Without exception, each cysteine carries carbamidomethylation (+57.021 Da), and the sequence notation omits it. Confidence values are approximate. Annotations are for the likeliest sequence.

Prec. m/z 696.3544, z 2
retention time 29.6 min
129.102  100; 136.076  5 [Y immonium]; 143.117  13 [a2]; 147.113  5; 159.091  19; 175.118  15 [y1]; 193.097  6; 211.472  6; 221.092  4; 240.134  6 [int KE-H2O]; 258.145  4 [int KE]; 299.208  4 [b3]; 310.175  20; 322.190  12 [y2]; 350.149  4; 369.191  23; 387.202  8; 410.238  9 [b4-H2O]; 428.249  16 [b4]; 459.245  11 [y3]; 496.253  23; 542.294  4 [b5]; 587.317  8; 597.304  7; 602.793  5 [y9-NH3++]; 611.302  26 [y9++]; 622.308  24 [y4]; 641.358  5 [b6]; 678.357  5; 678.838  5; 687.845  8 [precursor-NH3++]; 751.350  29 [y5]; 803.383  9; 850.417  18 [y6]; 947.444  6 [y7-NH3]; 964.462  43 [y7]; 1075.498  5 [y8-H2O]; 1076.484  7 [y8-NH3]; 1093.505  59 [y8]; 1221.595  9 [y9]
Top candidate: GLKENVEYHFR, near certain
Modifications: none
Formula: C63H94N18O18
Calculated mass: 1390.6993 Da
Precursor error: -3.7 ppm
Cleavages seen: 9 of 10
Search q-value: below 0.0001
Protein match: Titin (Ttn, A2ASS6)
Location: 32080-32090
Taxon: Mus musculus
Neutral mass: 1390.694 Da
Residues the ladder does not order: G1-L2

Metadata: Organism: Mus musculus. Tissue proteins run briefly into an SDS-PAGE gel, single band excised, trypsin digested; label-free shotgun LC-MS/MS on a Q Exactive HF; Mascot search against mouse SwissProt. The protease used was trypsin. Acquired on Q Exactive HF with HCD.